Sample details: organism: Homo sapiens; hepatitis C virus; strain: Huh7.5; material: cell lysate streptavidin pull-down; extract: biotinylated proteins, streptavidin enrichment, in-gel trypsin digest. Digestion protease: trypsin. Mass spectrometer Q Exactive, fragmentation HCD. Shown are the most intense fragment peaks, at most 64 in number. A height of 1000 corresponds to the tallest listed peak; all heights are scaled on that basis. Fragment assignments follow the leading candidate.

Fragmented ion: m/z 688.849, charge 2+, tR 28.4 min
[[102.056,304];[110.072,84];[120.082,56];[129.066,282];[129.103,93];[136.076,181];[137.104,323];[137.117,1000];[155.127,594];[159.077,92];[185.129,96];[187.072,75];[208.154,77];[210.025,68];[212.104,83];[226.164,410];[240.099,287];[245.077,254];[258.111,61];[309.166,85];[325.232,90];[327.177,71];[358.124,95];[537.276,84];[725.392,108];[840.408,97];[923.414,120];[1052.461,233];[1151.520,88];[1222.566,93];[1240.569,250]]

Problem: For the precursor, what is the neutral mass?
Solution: 1375.683 Da, obtained as 2 × (m/z − 1.00728).

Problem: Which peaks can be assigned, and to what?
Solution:
y1: 155.13
y2: 226.16
y3: 325.23
y7: 725.39
y8: 840.41
y12: 1240.57
b3: 309.17
b5: 537.28
b9: 923.41
b10: 1052.46
b11: 1151.52
b12: 1222.57
y1-H2O: 137.12
y2-H2O: 208.15
imm(E): 102.06

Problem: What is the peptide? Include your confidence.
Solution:
1. K(+8)GDEVDGVDEVAK(+8) [confident]

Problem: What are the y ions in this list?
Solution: y1, y2, y3, y7, y8 and y12.